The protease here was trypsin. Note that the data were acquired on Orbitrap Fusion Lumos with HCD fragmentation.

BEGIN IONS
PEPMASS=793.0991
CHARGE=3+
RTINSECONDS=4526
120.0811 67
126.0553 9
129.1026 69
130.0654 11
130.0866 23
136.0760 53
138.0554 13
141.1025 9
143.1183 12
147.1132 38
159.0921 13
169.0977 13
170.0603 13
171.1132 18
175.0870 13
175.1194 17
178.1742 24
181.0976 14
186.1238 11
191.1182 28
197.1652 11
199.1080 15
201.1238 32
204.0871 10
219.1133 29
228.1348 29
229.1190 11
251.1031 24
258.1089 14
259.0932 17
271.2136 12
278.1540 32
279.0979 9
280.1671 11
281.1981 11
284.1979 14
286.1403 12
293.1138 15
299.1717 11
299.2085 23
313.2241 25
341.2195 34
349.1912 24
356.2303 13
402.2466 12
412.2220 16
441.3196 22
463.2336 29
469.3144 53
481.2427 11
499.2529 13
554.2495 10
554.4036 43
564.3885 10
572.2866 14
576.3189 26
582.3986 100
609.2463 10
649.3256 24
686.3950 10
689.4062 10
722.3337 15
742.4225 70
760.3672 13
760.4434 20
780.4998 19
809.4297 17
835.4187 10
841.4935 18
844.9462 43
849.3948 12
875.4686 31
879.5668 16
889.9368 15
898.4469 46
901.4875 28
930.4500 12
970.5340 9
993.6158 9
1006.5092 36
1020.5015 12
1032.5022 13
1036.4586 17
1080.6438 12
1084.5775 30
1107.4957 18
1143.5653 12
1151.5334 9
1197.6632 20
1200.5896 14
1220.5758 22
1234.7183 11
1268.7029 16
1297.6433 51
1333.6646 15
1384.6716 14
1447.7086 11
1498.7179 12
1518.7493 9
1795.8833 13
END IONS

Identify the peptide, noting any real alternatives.
1. KGIGLIPTVNSPGHMDAILNAMK	very high, 99%

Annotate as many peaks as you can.
y1-H2O	129.1026
y1-NH3	130.0866
b3-H2O^2	141.1025
int GI-CO	143.1183
y1	147.1132
b2-NH3	169.0977
int GI	171.1132
int PT-H2O	181.0976
b2	186.1238
int PT	199.1080
int TV	201.1238
int LN	228.1348
a3	271.2136
y2	278.1540
b3-H2O	281.1981
int IGL	284.1979
int LNA	299.1717
b3	299.2085
int ILN	341.2195
y3	349.1912
b4	356.2303
int PTVN	412.2220
a5	441.3196
y4	463.2336
b5	469.3144
int PTVNS	499.2529
a6	554.4036
b6-H2O	564.3885
y10^2	572.2866
y5	576.3189
b6	582.3986
int PGHMDA	609.2463
y12^2	649.3256
b14^2	686.3950
y6	689.4062
y7	760.4434
b8	780.4998
b16^2	809.4297
b17^2	844.9462
y8	875.4686
b9	879.5668
y17-NH3^2	889.9368
y17^2	898.4469
b18^2	901.4875
b10	993.6158
y9	1006.5092
b11	1080.6438
y10	1143.5653
y11	1200.5896
b13	1234.7183
y12	1297.6433
y13	1384.6716
y14	1498.7179
y17	1795.8833

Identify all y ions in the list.
y1, y2, y3, y4, y5, y6, y7, y8, y9, y10, y11, y12, y13, y14 and y17.

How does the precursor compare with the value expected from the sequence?
Calculated m/z 793.0959 implies an error of +4.1 ppm.

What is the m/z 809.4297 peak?
mz=809.4297; ion=b16^2; description=the first 16 residues (KGIGLIPTVNSPGHMD), charge 2+

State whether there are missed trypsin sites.
The enzyme failed to cut after K1, giving a count of 1.